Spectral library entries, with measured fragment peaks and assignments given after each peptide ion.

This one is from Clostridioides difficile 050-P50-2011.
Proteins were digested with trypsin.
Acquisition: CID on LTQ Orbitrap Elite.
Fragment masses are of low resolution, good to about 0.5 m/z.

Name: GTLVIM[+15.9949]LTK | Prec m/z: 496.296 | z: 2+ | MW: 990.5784
m/e	RA	ion
254.12	6	b3-H2O
324.33	6
343.23	6
361.24	4	y3
371.17	8	b4
416.41	4
417.33	18	y7++
427.32	5
443.17	5
447.61	5
456.22	4
461.42	5
462.37	7
464.53	6
465.34	5
469.27	4
473.40	4
475.84	5
477.23	50
478.27	46
479.29	17
480.49	14
482.47	4
484.22	11	b5
485.12	16
486.05	7
487.40	100	precursor-H2O++
488.41	4
508.23	8	y4
598.22	6
621.42	24	y5
622.44	8	y5 13C
642.18	4
677.99	6
699.21	4
720.45	16	y6
721.53	12
744.46	7	b7
833.59	4	y7
845.47	7	b8
END
Conf.: near certain